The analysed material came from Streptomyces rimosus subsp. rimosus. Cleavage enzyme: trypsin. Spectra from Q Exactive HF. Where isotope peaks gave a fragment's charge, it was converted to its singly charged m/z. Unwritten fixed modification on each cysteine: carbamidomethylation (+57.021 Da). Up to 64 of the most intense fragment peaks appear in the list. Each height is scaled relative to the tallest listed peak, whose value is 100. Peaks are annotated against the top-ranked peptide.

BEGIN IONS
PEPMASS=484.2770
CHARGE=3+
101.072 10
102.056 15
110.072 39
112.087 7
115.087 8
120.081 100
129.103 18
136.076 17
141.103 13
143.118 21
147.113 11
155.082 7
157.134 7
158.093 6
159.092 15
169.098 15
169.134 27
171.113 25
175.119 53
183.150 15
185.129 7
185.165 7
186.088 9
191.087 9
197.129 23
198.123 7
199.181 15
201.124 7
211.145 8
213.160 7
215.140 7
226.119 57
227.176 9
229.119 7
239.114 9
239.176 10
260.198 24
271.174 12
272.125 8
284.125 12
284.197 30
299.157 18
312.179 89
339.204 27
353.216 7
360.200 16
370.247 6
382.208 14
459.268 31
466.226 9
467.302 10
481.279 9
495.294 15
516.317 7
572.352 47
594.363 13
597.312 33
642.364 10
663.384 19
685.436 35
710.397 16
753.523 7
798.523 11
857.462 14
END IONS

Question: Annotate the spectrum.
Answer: 101.07 is immonium Q; 110.07 is immonium H; 112.09 is immonium R-NH3; 120.08 is immonium F; 158.09 is y1-NH3; 169.13 is a2; 175.12 is y1; 197.13 is b2; 284.20 is internal-LLG; 299.16 is y5(2+); 312.18 is y2; 353.22 is b4; 382.21 is internal-PVGQ; 481.28 is b5; 495.29 is internal-PVGQL; 594.36 is b6; 597.31 is y5; 642.36 is internal-PVGQLF; 710.40 is y6; 857.46 is y7

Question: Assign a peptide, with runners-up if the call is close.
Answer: VPVGQLFLLGDHR 99%

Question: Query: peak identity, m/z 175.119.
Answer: The peak at m/z 175.119 is y1: the last residue (R), charge 1+.